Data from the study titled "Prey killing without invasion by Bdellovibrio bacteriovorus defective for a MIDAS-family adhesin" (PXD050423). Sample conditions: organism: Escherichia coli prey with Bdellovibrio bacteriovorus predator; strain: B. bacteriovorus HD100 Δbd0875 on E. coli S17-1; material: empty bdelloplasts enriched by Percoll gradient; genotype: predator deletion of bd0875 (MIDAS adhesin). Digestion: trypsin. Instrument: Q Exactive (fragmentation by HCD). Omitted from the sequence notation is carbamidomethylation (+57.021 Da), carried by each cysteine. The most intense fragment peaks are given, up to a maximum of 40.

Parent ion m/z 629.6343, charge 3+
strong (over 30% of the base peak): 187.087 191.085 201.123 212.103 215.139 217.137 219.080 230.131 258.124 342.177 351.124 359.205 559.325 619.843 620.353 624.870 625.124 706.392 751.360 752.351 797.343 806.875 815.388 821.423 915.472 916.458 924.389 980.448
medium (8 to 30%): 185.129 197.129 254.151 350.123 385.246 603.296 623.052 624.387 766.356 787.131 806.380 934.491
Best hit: no confident match